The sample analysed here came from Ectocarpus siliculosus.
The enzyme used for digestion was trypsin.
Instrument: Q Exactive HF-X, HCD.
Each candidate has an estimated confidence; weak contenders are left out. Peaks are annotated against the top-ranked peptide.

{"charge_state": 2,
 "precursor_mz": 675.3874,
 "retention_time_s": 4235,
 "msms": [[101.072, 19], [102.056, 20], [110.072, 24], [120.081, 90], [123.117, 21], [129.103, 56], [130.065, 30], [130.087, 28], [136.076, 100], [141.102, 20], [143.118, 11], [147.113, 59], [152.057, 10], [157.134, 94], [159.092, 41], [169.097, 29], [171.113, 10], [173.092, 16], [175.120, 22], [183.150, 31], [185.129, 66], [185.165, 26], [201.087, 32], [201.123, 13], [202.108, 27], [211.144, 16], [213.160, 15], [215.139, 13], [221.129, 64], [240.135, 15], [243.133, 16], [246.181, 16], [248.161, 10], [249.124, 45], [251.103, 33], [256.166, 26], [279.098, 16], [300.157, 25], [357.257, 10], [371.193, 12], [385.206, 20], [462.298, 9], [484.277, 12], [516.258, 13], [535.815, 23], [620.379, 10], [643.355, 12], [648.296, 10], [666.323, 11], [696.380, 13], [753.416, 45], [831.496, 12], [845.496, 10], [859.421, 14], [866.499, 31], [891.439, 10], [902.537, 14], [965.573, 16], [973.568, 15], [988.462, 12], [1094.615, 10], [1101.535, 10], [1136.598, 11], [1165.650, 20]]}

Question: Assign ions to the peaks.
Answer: y1 (147.11) | y2 (248.16) | y4 (462.30) | y7 (753.42) | y8 (866.50) | y9 (965.57) | y10 (1094.62) | y11 (1165.65) | b2 (185.13) | b3 (256.17) | b4 (385.21) | b5 (484.28) | y1-H2O (129.10) | y1-NH3 (130.09) | a2 (157.13) | internal AEV (300.16) | imm. E (102.06) | imm. Y (136.08)

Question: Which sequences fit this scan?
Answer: AIAEVLGYATLTK
Confidence: very high